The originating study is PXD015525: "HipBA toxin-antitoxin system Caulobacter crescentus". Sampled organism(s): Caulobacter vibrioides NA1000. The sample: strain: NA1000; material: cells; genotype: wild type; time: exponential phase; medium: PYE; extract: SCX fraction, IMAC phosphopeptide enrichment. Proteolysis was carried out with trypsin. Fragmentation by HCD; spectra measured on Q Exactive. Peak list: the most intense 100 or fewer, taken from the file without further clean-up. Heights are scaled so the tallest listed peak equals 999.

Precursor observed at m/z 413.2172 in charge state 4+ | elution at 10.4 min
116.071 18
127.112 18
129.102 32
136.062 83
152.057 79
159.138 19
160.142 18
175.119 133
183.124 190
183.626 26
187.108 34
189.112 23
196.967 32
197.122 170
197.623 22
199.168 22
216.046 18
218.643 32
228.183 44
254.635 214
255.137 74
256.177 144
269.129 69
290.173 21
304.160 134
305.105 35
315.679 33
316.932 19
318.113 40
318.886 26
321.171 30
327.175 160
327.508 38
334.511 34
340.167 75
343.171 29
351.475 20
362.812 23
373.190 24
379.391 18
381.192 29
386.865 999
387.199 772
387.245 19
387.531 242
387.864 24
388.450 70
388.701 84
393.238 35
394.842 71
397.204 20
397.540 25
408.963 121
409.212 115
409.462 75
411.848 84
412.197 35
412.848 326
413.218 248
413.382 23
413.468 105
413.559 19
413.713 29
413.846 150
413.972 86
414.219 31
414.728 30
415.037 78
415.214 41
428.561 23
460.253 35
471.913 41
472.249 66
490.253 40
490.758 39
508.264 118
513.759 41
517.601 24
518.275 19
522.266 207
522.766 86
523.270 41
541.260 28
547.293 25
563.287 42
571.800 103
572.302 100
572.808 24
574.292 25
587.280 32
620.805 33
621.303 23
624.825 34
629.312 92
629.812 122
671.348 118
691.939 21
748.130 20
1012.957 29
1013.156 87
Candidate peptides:
#1 RVHDVTRDPNGVER (99%)
Modifications: none | Molecular formula: C67H112N26O23 | Precursor error: +0.2 ppm | Bond coverage: 9 of 13 | Source protein: Acetolactate synthase small subunit (CCNA_02186, A0A0H3CBE5) | Order not fixed by the main ion series: R1-V2, T6-D8, G11-V12
What each peak is:
- 175.119: y1
- 197.122: b3++
- 197.623: b3++ M+1
- 228.183: a2
- 254.635: b4++
- 255.137: b4++ M+1
- 256.177: b2
- 304.160: y2
- 327.175: b8+++
- 327.508: b8+++ M+1
- 393.238: b3
- 397.540: b10+++
- 408.963: p-NH3++++
- 409.212: p-NH3++++ M+1
- 409.462: p-NH3++++ M+2
- 413.218: p++++
- 413.468: p++++ M+1
- 460.253: y4
- 472.249: internal DVTR
- 490.253: b8++
- 490.758: b8++ M+1
- 508.264: b4
- 513.759: y9-NH3++
- 522.266: y9++
- 522.766: y9++ M+1
- 523.270: y9++ M+2
- 563.287: y10-NH3++
- 571.800: y10++
- 572.302: y10++ M+1
- 572.808: y10++ M+2
- 574.292: y5
- 620.805: y11-NH3++
- 621.303: y11-NH3++ M+1
- 629.312: y11++
- 629.812: y11++ M+1
- 671.348: y6